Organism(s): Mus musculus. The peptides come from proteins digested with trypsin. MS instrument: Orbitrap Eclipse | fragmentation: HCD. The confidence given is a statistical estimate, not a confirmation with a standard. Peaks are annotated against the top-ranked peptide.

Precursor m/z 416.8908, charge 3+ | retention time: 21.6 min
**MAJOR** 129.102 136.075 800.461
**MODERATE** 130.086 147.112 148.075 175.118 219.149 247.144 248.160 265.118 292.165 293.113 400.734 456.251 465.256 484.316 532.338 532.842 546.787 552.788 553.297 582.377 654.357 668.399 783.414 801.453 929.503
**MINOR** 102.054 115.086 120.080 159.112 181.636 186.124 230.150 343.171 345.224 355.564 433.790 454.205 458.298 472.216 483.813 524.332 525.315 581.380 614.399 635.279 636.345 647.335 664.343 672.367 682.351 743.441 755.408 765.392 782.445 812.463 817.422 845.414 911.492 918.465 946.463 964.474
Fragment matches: y1 at 147.112 | y2 at 248.160 | y4 at 458.298 | y5 at 614.399 | y6 at 743.441 | y7 at 800.461 | y7++ at 400.734 | y8 at 929.503 | y8++ at 465.256 | y9++ at 546.787 | y1-NH3 at 130.086 | y2-H2O at 230.150 | y7-H2O at 782.445 | y8-H2O at 911.492 | y8-H2O++ at 456.251 | a1 at 129.102 | a2 at 292.165 | internal-YE-CO at 265.118 | internal-YE at 293.113 | internal-GER at 343.171 | internal-EGER at 472.216 | imm E at 102.054 | imm Y at 136.075
ID: [+57.0215]-VYEGERPLTK
Confidence: 0.85
Also possible: other (confidence 0.15)
Formula: C55H89N15O18; Mass error: -0.3 ppm; Intensity explained: 63%; Bond coverage: 8 of 9; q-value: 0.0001; Protein: Endoplasmic reticulum chaperone BiP (Hspa5, P20029); Protein's organism: Mus musculus; Observed mass: 1247.651 Da